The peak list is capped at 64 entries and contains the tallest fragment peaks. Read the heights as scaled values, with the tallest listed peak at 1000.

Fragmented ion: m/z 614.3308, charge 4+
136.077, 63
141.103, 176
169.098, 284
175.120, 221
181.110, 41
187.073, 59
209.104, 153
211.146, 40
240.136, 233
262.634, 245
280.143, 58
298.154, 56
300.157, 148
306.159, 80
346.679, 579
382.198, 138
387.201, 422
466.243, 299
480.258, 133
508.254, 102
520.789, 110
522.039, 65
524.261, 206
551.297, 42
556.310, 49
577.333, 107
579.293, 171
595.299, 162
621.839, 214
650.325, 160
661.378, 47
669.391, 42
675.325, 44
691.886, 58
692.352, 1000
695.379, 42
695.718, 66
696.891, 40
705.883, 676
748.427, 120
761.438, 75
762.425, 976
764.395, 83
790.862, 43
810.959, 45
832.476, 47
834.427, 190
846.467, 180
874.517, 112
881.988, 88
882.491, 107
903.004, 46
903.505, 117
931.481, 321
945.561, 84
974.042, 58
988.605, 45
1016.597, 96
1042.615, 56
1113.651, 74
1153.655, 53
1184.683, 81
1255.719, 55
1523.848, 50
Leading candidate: GEIAHAAPERPLPALPAAPAHPDR, probability 0.99
Intensity explained: 83% | Taxon: Trichoplusia ni
Peak assignments: 175.120 y1; 387.201 y3; 524.261 y4; 262.634 y4++; 595.299 y5; 298.154 y5++; 692.352 y6; 346.679 y6++; 382.198 y7++; 834.427 y8; 931.481 y9; 466.243 y9++; 903.004 y17++; 974.042 y19++; 695.379 y20+++; 187.073 b2; 300.157 b3; 508.254 b5; 579.293 b6; 650.325 b7; 621.839 b12++; 705.883 b14++; 1523.848 b15; 762.425 b15++; 810.959 b16++; 846.467 b17++; 881.988 b18++; 675.325 y6-NH3; 480.258 a5; 551.297 a6; 141.103 int. AP-CO; 169.098 int. AP; 181.110 int. AH-CO; 209.104 int. AH; 211.146 int. PL; 240.136 int. AAP; 280.143 int. AHA; 306.159 int. PAH; 695.718 y20+++ M+1; 882.491 b18++ M+1

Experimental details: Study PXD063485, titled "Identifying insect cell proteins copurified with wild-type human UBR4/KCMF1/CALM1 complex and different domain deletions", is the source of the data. Species of origin: Trichoplusia ni. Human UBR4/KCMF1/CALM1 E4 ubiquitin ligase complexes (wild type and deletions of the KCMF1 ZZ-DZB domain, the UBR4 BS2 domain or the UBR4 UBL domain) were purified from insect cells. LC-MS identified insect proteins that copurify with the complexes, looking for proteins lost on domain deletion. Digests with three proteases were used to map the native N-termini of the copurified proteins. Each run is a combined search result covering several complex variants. Digest: trypsin. The measurements used Orbitrap Exploris 480 as the mass spectrometer and HCD for fragmentation.